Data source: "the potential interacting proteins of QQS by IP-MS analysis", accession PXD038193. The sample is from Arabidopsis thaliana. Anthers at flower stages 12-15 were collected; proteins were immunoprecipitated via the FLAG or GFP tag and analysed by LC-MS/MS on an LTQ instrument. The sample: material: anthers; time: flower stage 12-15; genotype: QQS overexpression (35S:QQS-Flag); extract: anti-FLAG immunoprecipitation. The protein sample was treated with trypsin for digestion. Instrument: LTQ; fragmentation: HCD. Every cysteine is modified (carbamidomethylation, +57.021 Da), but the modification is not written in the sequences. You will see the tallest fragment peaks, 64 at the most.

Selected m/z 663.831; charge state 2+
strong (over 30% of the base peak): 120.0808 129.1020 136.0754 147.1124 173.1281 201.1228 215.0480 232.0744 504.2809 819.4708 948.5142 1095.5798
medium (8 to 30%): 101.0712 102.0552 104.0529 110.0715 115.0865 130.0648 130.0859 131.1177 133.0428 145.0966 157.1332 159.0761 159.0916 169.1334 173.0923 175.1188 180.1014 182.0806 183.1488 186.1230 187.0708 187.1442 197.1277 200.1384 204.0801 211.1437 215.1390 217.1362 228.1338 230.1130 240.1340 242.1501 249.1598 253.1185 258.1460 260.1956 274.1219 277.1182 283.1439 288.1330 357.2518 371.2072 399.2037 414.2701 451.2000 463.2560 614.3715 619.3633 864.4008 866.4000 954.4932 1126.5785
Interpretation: ACFESLRPLAY
Reliability: firm, 99%
PTMs: only the fixed ones
Monoisotopic mass: 1325.6438 Da
Explained intensity: 32%
Bond coverage: 6 of 10
Precursor neutral mass: 1325.647 Da
Termini: one end was not made by the enzyme
Residues whose order the peaks leave open: A1-C2, S5-R7, P8-L9
Marked peaks: 102.0552 -> E immonium, 120.0808 -> F immonium, 133.0428 -> C(cam) immonium, 136.0754 -> Y immonium, 182.0806 -> y1, 204.0801 -> a2, 232.0744 -> b2, 253.1185 -> y2, 463.2560 -> y4, 819.4708 -> y7, 864.4008 -> b7, 948.5142 -> y8, 1095.5798 -> y9